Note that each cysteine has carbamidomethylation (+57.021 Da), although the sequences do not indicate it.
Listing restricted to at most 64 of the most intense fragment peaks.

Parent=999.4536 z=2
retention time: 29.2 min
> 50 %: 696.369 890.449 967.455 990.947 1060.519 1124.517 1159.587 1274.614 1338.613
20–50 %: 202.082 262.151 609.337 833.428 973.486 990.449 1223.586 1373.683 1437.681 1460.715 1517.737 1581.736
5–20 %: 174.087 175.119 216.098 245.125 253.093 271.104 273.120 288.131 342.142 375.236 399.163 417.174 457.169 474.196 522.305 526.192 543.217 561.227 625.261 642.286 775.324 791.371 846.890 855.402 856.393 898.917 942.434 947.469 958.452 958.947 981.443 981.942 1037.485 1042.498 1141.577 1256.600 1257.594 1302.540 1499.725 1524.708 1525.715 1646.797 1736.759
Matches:
#1 NSSQGSVDVSM(+15.99)GHSSFISR, very high
PTMs: oxidation on M11 | Formula: C80H128N26O32S | Theoretical neutral mass: 1996.8909 Da | Error: +0.9 ppm | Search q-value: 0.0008 | Protein match: Forkhead box protein K2 (FOXK2, Q01167) | Protein positions: 59-77
Fragment annotation: a2+ 174.09; y1+ 175.12; b2+ 202.08; SQ internal 216.10; y2-NH3+ 245.13; y2+ 262.15; b3-H2O+ 271.10; SQG internal 273.12; y3+ 375.24; b4-H2O+ 399.16; b4+ 417.17; b5-NH3+ 457.17; b5+ 474.20; y4+ 522.31; b6-H2O+ 543.22; b6+ 561.23; y5+ 609.34; b7-H2O+ 642.29; y6+ 696.37; b8+ 775.32; y15++ 791.37; y7+ 833.43; y16-NH3++ 846.89; y16++ 855.40; y8+ 890.45; y17++ 898.92; y18++ 942.43; parent-CH4SO++ 967.46; y9-CH4SO+ 973.49; parent-H2O++ 990.45; parent-NH3++ 990.95; y9+ 1037.49; y10-CH4SO+ 1060.52; y10+ 1124.52; y11-CH4SO+ 1159.59; y11+ 1223.59; y12-CH4SO+ 1274.61; b13+ 1302.54; y12+ 1338.61; y13-CH4SO+ 1373.68; y13+ 1437.68; y14-CH4SO+ 1460.72; y15-CH4SO+ 1517.74; y14+ 1524.71; y14+ iso1 1525.72; y15+ 1581.74; b17+ 1736.76

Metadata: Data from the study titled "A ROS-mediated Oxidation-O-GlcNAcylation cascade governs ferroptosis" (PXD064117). Sampled organism(s): Homo sapiens. Experimental condition: material: immunoprecipitated FOXK2 protein; extract: FOXK2 immunoprecipitation, S-Trap digest. Digestion was done with trypsin. The instrument was Orbitrap Fusion Lumos, and the fragmentation method was HCD.